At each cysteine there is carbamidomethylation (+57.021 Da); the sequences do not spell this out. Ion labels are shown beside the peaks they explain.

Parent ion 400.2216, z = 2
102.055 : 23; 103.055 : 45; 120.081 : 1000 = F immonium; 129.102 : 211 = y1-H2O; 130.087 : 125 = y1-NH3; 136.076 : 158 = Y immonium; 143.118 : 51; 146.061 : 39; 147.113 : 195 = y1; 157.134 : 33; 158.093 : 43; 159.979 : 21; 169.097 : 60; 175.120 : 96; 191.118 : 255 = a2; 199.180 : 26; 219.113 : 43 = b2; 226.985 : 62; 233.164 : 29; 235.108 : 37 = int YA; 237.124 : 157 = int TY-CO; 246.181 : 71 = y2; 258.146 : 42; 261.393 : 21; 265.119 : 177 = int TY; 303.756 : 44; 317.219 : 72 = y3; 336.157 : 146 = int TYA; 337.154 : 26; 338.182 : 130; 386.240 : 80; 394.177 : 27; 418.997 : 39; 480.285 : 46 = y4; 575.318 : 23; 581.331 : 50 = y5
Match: AFTYAVK - near certain, 99%
Mods: none; Monoisotopic mass: 798.4276 Da; Precursor mass error: +1.3 ppm; Matched intensity: 74%; Cleavages seen: 5 of 6; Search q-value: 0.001; Protein: Transmembrane 9 superfamily member (TM9SF3, Q9VRN1); Residues whose order the peaks leave open: A1-F2

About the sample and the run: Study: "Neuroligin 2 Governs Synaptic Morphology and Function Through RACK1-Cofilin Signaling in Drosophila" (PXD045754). This sample is of Drosophila melanogaster origin. Pull-down of protein complexes from Drosophila adult head lysates with GFP-Trap agarose or GST antibody plus Protein A/G agarose; trypsin digestion; LC-MS/MS on Q Exactive; searched against UniProt Drosophila proteins. Conditions of this sample: extract: affinity pull-down. Protease used: trypsin. Mass spectrometer: Q Exactive. Fragmentation method: HCD.